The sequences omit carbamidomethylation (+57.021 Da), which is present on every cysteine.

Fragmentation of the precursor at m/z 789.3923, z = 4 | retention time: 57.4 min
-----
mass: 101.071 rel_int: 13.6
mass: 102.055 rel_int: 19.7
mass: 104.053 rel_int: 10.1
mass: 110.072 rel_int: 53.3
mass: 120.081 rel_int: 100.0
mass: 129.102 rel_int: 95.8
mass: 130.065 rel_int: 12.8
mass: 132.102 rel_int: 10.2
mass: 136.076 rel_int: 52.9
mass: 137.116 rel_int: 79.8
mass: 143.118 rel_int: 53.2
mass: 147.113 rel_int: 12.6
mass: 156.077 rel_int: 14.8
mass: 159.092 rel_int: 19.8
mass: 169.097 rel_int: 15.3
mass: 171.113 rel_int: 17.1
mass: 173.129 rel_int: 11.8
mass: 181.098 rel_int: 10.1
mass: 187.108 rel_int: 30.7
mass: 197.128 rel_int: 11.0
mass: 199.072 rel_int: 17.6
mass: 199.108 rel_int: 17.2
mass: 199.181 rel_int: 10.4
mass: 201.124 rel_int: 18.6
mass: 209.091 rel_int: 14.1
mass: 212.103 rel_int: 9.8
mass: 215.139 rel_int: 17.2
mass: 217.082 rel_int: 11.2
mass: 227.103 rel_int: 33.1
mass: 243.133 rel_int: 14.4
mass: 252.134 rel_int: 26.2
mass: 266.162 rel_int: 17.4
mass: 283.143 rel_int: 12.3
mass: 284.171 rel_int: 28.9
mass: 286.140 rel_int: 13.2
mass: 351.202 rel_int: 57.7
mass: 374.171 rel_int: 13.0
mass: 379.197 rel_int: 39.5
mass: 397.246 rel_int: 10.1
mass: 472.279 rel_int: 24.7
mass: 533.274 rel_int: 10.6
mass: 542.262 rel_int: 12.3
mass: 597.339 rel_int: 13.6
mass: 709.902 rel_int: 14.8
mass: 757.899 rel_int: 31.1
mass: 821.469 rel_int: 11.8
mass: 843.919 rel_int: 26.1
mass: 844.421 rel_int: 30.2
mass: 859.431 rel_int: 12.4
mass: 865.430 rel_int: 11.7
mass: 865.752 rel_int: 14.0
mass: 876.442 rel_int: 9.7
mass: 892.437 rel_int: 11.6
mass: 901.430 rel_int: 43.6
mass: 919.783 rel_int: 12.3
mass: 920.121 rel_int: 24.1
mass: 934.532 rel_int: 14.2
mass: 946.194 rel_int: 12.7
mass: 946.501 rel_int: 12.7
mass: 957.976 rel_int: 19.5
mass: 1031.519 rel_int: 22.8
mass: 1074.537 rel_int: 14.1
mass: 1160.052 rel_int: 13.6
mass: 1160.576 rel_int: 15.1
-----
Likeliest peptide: EPAVYFKEQFLDGDGWTSRWIESKHK isolated at M+1
Estimated probability: 90%
Could also be: -
Modifications: none; Explained intensity: 65%; Cleavages seen: 11 of 25; Protein: Calreticulin (CALR, P27797); Residues: 18-43; Residues the ladder does not order: E1-P2, A3-V4, F6-K7, E8-Q9, G13-D14, G15-K24
Interpreted peaks:
| m/z | ion |
|---|---|
| 101.071 | imm. Q |
| 102.055 | a1 |
| 110.072 | imm. H |
| 120.081 | imm. F |
| 129.102 | y1-18 |
| 136.076 | imm. Y |
| 143.118 | AV-28 internal |
| 147.113 | y1 |
| 159.092 | imm. W |
| 169.097 | PA internal |
| 171.113 | AV internal |
| 199.072 | ES-18 internal |
| 199.108 | a2 |
| 209.091 | b2-18 |
| 215.139 | IE-28 internal |
| 217.082 | ES internal |
| 227.103 | b2 |
| 243.133 | IE internal |
| 266.162 | y2-18 |
| 284.171 | y2 |
| 286.140 | LDG internal |
| 379.197 | b4-18 |
| 533.274 | FKEQ internal |
| 542.262 | b5-18 |
| 757.899 | y12^2 |
| 843.919 | y14^2 |
| 844.421 | y14^2 iso1 |
| 865.430 | y21^3 |
| 892.437 | y15-18^2 |
| 901.430 | y15^2 |
| 919.783 | y22^3 |
| 920.121 | y22^3 iso1 |
| 957.976 | y16^2 |
| 1031.519 | y17^2 |
| 1160.052 | y19^2 |

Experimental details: Species of origin: Homo sapiens. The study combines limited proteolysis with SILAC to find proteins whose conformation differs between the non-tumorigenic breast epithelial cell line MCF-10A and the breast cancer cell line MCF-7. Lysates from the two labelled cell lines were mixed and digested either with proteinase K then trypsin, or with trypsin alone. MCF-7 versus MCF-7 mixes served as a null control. The sample: strain: MCF-7; material: cell lysate; method: SILAC, Q Exactive; silac pair: MCF-7 vs MCF-7 control. Fragmentation = HCD.